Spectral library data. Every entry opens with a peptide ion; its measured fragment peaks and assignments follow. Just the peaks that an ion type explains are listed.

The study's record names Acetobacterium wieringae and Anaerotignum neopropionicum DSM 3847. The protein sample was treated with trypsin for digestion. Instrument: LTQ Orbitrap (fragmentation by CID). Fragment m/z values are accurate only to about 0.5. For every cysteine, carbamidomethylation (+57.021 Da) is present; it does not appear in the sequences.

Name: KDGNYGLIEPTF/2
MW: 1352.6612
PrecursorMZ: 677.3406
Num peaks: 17
267.0 7 y2
346.2 5 y3-H2O
364.2 30 y3
475.3 4 y4-H2O
493.2 12 y4
561.4 2 b5-NH3
594.7 7 b11^2
606.0 3 y5
635.3 2 b6
668.4 18 precursor-H2O^2
748.3 11 b7
749.2 1 b7 M+1
861.3 52 b8
939.2 2 y8
972.5 3 b9-H2O
990.5 100 b9
991.6 5 b9 M+1
Posterior probability: 0.99

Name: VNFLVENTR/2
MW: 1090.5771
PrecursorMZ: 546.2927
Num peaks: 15
214.1 14 b2
361.1 30 b3
390.2 25 y3
446.2 8 a4
457.2 17 b4-NH3
474.1 26 b4
502.3 5 y4-NH3
519.3 81 y4
537.3 74 precursor-H2O^2
573.2 22 b5
618.5 100 y5
619.5 3 y5 M+1
731.5 55 y6
816.3 5 b7
878.5 73 y7
Posterior probability: 0.90

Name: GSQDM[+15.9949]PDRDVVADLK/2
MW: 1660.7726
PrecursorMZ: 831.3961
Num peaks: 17
260.3 14 y2
545.4 6 y5
638.0 43 y11^2
644.4 14 y6
701.9 8 b13^2
747.3 6 b7
822.6 25 precursor-H2O^2
915.6 18 y8
1018.5 16 b9
1117.5 11 b10
1216.4 21 b11
1217.5 4 b11 M+1
1384.6 9 b13-H2O
1402.6 100 b13
1403.7 19 b13 M+1
1515.7 15 b14
1516.7 4 b14 M+1
Posterior probability: 0.99

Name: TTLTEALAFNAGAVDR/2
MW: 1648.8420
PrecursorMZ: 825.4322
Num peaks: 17
273.0 10 y2-NH3
389.2 28 y3
460.1 58 y4
517.3 58 y5
588.6 42 y6
702.5 85 y7
712.3 49 b7-H2O
730.5 16 b7
783.3 64 b8-H2O
849.2 100 y8
920.7 79 y9
1033.7 14 y10
1104.6 18 y11
1133.4 59 b11
1190.7 18 b12
1360.8 21 b14
1475.6 11 b15
Posterior probability: 0.99

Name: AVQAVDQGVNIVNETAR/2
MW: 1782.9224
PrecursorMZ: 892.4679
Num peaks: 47
299.3 5 b3
347.3 13 y3
370.1 7 b4
469.2 17 b5
476.3 16 y4
572.3 7 y5-H2O
584.3 9 b6
590.3 99 y5
591.2 10 y5 M+1
671.5 5 y6-H2O
672.4 7 y6-NH3
689.4 68 y6
690.4 6 y6 M+1
712.4 22 b7
743.6 8 y14^2
769.4 14 b8
802.5 19 y7
807.4 16 y15^2
851.4 7 b9-NH3
868.3 59 b9
869.5 10 b9 M+1
883.4 8 precursor-H2O^2
916.6 100 y8
917.6 14 y8 M+1
982.4 8 b10
1015.6 20 y9
1072.6 59 y10
1073.6 9 y10 M+1
1077.4 5 b11-H2O
1078.4 6 b11-NH3
1095.4 51 b11
1096.5 14 b11 M+1
1176.6 10 b12-H2O
1194.5 72 b12
1195.5 18 b12 M+1
1200.6 27 y11
1201.8 7 y11 M+1
1308.5 16 b13
1309.7 6 b13 M+1
1315.7 70 y12
1316.7 16 y12 M+1
1414.7 11 y13
1437.7 24 b14
1438.5 9 b14 M+1
1485.7 10 y14
1538.6 18 b15
1609.8 15 b16
Posterior probability: 0.99